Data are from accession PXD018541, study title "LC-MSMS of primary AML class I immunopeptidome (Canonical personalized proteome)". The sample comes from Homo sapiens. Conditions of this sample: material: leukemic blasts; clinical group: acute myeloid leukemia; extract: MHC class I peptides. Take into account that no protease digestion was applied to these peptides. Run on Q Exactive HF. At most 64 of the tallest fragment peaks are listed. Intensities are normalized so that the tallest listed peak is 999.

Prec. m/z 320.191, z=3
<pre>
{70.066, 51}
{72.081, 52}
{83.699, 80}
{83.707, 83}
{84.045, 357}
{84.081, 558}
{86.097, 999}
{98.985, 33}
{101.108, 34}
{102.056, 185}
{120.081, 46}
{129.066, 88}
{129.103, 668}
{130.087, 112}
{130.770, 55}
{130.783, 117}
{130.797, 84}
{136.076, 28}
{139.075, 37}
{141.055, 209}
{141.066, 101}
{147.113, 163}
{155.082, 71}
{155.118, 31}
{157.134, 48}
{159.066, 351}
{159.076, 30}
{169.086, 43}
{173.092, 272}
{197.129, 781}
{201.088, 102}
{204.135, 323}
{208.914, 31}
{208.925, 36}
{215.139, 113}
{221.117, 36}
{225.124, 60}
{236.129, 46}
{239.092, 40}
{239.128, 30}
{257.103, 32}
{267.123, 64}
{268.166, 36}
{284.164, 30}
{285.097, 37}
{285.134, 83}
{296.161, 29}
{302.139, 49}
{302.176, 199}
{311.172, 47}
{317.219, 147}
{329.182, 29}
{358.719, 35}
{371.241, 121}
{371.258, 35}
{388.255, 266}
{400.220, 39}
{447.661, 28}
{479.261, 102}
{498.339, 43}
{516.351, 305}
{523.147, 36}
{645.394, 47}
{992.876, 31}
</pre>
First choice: ELAEKALGK (99%)
Formula: C42H75N11O14 | Calculated monoisotopic mass: 957.5495 Da | Backbone bonds with an ion: 7 of 8 | From protein: Heterogeneous nuclear ribonucleoprotein F (HNRNPF, P52597) | Species: Homo sapiens | Measured neutral mass: 957.551 Da | Order not fixed by the main ion series: E1-L2
Fragment annotation: imm E-H2O 84.05; imm K-NH3 84.08; imm L/I 86.10; imm K 101.11; a1 102.06; y1-H2O 129.10; y1-NH3 130.09; y1 147.11; y2 204.14; a2 215.14; b2-H2O 225.12; b3-H2O 296.16; internal-AEK-H2O 311.17; y3 317.22; internal-AEK 329.18; y7++ 358.72; y4 388.26; internal-AEKA 400.22; y5 516.35; y6 645.39